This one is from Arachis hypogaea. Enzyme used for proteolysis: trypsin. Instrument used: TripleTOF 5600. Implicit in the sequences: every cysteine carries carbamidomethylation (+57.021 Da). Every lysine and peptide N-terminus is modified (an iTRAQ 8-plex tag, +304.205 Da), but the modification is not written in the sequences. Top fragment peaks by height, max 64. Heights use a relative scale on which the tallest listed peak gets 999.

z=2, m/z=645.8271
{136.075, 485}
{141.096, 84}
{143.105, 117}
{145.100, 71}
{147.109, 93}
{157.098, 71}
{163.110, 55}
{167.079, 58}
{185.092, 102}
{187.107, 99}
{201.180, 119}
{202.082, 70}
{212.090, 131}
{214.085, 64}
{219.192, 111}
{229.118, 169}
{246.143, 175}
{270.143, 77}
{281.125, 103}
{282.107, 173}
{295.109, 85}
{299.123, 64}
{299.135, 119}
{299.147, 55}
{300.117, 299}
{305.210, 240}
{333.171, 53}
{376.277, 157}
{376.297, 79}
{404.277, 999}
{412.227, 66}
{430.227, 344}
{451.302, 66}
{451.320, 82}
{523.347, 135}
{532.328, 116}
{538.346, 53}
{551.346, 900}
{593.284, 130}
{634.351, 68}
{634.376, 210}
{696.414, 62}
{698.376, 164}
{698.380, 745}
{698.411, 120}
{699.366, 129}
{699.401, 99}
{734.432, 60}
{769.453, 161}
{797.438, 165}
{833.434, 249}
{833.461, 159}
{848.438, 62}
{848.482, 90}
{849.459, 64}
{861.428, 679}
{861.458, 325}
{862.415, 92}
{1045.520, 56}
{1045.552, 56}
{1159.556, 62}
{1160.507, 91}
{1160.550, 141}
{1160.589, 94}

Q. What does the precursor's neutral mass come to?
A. M = (m/z − 1.00728) × 2 = 1289.640 Da.

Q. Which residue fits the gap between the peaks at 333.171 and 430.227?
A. Peak-to-peak difference 97.056; matches proline (P), residue mass 97.053.

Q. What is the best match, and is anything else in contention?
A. VFM[Oxidation]YPSNI, confident

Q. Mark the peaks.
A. 136.08 imm Y, 167.08 internal PS-H2O, 185.09 internal PS, 202.08 internal SN, 229.12 y(2)-NH3, 246.14 y(2), 295.11 internal FM[Oxidation], 305.21 cleaved tag, 333.17 y(3), 376.28 a(1), 404.28 b(1), 430.23 y(4), 523.35 a(2), 551.35 b(2), 593.28 y(5), 698.38 b(3), 797.44 b(4)-CH4SO, 861.46 b(4), 1045.52 b(6), 1159.56 b(7)